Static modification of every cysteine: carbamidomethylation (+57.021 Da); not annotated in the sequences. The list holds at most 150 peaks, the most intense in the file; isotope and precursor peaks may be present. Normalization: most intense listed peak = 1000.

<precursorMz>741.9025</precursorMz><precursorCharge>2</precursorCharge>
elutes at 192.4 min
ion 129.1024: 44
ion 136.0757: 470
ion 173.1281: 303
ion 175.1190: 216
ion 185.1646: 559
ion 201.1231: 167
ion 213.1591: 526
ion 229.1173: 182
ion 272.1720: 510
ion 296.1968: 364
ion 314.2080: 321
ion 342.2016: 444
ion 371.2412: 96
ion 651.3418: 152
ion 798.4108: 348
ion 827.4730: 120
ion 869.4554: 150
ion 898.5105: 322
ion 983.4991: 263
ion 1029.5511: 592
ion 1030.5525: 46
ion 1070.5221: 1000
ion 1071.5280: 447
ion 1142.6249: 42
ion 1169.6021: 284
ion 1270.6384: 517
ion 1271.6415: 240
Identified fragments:
  136.0757 Y immonium
  173.1281 internal TV-CO
  175.1190 y1
  185.1646 a2
  201.1231 internal TV
  213.1591 b2
  296.1968 b3-H2O
  314.2080 b3
  651.3418 y5
  798.4108 y6
  869.4554 y7
  983.4991 y8
  1070.5221 y9
  1071.5280 y9 isotope
  1169.6021 y10
  1270.6384 y11
  1271.6415 y11 isotope
Likeliest peptide: VLTVSNAFAEIYR - confident, 99%
Molecular formula: C68H107N17O20
Bonds covered: 8 of 12
From protein: Glycosyl transferase (PP_1786, Q88LZ0)
Protein positions: 926-938
Species: Pseudomonas putida
Precursor neutral mass: 1481.790 Da
Probable second peptide in the scan: IDLIMASQQLVPR (2+), giving b2 229.1173, y2 272.1720, b3 342.2016, y3 371.2412, y7 827.4730, y8 898.5105, y9 1029.5511

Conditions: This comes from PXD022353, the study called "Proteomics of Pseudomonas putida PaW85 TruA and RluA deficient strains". organism=Pseudomonas putida KT2440. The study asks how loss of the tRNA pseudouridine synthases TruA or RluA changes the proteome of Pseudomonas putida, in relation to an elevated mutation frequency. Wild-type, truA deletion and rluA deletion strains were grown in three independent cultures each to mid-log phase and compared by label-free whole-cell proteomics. Conditions of this sample: strain: PaW85 (KT2440 isogenic); material: whole cells; genotype: truA deletion; medium: M9 glucose + casamino acids; time: mid-log phase. The digestion used trypsin. Instrument = LTQ Orbitrap XL.